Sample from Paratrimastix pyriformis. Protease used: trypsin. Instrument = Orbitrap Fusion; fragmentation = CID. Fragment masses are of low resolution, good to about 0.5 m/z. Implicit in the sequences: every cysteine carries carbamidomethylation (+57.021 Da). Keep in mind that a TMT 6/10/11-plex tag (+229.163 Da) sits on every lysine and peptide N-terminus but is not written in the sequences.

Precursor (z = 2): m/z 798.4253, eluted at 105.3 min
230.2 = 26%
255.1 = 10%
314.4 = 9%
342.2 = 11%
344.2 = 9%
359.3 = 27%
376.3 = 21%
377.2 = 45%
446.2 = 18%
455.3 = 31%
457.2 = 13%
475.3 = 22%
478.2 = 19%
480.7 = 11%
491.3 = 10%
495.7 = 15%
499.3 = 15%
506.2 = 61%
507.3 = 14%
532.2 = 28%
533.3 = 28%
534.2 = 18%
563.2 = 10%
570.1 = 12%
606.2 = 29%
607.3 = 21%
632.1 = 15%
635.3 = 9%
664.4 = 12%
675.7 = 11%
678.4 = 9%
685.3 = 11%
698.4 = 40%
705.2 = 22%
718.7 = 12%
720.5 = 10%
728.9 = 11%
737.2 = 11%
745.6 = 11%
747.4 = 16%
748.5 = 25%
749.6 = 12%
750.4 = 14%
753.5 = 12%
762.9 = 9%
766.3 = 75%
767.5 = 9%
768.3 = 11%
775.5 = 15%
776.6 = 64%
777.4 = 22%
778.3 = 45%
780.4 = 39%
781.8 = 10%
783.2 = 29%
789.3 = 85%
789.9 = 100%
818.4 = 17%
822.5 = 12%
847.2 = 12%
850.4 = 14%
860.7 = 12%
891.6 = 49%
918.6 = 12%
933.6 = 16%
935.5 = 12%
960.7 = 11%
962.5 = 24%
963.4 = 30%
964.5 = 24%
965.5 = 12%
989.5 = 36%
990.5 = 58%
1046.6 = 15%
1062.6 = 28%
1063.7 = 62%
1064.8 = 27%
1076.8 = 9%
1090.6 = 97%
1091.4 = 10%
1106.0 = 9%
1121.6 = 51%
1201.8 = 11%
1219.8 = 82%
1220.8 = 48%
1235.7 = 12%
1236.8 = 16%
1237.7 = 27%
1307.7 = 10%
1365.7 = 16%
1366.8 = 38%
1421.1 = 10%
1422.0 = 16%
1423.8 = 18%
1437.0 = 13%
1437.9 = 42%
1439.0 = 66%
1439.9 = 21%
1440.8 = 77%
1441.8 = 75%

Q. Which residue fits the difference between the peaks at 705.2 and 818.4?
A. The difference is 113.2, which corresponds to leucine or isoleucine (L/I), residue mass 113.1.

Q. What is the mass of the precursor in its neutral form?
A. The value is 1594.836 Da, the product of (m/z − 1.00728) and 2.

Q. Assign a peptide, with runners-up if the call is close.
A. FETGNLVMVSGGR
Match confidence: firm
Lower-ranked matches: none

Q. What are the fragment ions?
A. 376.3 y4 | 377.2 b1 | 475.3 y5 | 478.2 a2 | 506.2 b2 | 507.3 b2 isotope | 606.2 y6 | 664.4 b4 | 705.2 y7 | 750.4 a5 | 778.3 b5 | 789.3 precursor-H2O++ | 818.4 y8 | 891.6 b6 | 989.5 y10 | 990.5 b7 | 1090.6 y11 | 1091.4 y11 isotope | 1121.6 b8 | 1219.8 y12 | 1220.8 y12 isotope | 1307.7 b10

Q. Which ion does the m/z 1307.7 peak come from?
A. The peak at m/z 1307.7 comes from b10, that is, the first 10 residues (FETGNLVMVS), charge 1+.